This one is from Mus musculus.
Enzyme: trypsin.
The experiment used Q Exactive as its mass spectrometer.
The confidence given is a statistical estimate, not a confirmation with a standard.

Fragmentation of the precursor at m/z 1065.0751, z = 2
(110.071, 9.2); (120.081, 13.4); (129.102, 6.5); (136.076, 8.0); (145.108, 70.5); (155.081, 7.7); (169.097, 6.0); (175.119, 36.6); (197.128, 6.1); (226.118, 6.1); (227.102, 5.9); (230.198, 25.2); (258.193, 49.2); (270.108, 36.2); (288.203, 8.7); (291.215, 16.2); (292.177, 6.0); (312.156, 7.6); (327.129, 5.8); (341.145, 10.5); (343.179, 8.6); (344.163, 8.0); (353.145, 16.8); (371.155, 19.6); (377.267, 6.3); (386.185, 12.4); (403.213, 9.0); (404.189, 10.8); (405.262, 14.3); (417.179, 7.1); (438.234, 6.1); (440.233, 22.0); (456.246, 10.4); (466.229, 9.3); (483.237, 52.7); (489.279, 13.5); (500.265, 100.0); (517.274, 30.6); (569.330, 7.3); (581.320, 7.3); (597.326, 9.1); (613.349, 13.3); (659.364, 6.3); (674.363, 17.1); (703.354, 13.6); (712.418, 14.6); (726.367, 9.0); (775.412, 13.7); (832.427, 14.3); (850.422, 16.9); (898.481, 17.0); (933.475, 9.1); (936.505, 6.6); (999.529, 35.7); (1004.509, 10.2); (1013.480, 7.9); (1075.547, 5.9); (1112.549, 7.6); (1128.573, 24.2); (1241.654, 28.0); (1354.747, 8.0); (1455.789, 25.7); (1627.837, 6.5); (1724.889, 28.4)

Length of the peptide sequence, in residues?
It contains 18 residues.

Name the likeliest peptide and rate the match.
[+144.1021]-IFPGDTILETGEVIPPMR
Assignment confidence: 0.99
Runners-up: nothing close

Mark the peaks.
500.265	y4
145.108	whole tag
483.237	y4-17
258.193	b1
175.119	y1
270.108	int PGD
999.529	y9
1724.889	y16
1241.654	y11
1455.789	y13
230.198	a1
1128.573	y10
371.155	int PGDT
674.363	b5
898.481	y8
712.418	y6
405.262	b2
775.412	b6
120.081	F immonium
613.349	y5
386.185	y3-17
597.326	int PGDTIL
403.213	y3
1354.747	y12
155.081	int PG
417.179	int FPGD
1627.837	y15
377.267	a2

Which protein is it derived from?
NADH dehydrogenase [ubiquinone] 1 beta subcomplex subunit 6 (Ndufb6, Q3UIU2), residues 104 to 121.

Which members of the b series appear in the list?
b1, b2, b5 and b6.